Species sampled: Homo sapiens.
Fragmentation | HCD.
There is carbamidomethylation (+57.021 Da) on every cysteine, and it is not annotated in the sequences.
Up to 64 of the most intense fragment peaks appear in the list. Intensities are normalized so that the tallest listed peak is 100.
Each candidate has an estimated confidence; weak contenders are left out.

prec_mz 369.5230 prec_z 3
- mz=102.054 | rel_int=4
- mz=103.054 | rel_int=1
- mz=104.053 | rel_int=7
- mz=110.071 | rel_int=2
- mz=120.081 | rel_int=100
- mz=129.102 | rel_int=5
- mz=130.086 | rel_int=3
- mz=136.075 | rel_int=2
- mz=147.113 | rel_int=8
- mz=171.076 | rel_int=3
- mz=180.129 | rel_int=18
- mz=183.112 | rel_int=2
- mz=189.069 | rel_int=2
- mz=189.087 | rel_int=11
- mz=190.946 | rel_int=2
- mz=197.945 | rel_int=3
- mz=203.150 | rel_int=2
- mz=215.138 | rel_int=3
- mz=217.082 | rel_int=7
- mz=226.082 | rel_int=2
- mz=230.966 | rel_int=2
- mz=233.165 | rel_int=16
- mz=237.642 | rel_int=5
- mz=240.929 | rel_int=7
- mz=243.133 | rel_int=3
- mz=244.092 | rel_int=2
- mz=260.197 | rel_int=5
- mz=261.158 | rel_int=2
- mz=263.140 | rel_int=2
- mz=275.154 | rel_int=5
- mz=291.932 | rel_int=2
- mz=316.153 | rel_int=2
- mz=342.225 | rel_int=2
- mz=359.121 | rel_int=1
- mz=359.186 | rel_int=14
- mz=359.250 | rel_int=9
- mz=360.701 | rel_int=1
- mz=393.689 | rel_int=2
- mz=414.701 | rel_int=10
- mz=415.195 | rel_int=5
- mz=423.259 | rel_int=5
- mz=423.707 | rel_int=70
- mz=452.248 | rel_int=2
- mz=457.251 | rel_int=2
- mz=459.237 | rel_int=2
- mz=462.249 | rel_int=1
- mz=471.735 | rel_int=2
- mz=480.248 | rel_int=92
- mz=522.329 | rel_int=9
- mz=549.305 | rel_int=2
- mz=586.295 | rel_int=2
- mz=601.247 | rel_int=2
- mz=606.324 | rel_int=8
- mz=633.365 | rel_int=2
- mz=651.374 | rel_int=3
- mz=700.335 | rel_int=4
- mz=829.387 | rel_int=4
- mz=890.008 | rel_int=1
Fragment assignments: {"imm. M": 104.053, "imm. F": 120.081, "y1-H2O": 129.102, "y1-NH3": 130.086, "imm. Y": 136.075, "y1": 147.113, "internal LQ(+0.98)-CO": 215.138, "a2": 233.165, "internal LQ(+0.98)": 243.133, "y2": 260.197, "b2": 261.158, "y5(2+)": 359.186, "y6-NH3(2+)": 415.195, "y3": 423.259, "y6(2+)": 423.707, "y7-NH3(2+)": 471.735, "y7(2+)": 480.248, "y5-NH3": 700.335, "y6-NH3": 829.387}
First choice: FLQ(+0.98)YMYLK (confidence 0.98)
Modified residues: deamidation on Q3
Formula: C55H79N9O13S
Calculated monoisotopic mass: 1105.5518 Da
Precursor error: -4.2 ppm
Bond coverage: 6 of 7
Observed mass: 1105.547 Da